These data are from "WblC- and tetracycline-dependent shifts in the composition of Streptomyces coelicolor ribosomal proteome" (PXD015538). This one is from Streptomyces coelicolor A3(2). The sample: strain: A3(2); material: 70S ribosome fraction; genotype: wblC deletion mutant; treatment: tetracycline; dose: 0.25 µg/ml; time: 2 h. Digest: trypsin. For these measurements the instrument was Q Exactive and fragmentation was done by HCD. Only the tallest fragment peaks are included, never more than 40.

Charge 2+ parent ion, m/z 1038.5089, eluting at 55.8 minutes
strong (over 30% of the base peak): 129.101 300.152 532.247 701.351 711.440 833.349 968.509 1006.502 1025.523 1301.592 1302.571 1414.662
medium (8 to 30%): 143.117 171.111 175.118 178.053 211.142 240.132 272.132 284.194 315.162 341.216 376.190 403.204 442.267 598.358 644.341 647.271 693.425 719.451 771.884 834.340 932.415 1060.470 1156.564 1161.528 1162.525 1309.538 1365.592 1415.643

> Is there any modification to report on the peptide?
Yep: oxidation on M9.

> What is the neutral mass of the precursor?
Result 2075.003 Da; calc: (m/z − 1.00728) × 2.

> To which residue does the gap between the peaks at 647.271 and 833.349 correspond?
That is a gap of 186.078, so it matches tryptophan (W) (residue mass 186.079).

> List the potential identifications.
1) GILGEKLGM[Oxidation]TQVWDENNR, 99%

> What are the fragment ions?
143.117 → a2
171.111 → b2
175.118 → y1
272.132 → y2-NH3
284.194 → b3
300.152 → LGE internal
315.162 → GEK internal
341.216 → b4
403.204 → y3
532.247 → y4
598.358 → b6
647.271 → y5
693.425 → b7-H2O
711.440 → b7
833.349 → y6
932.415 → y7
1006.502 → p-CH4SO++
1060.470 → y8
1161.528 → y9
1162.525 → y9 iso1
1365.592 → y11
1414.662 → y12-CH4SO

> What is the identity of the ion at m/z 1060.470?
m/z 1060.470 is identified as y8, representing the last 8 residues (QVWDENNR), charge 1+.

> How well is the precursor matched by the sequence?
Against the calculated m/z of 1038.5126, the error is -3.5 ppm.

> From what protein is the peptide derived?
Large ribosomal subunit protein uL3 (rplC, Q9L0E0), residues 7 to 24.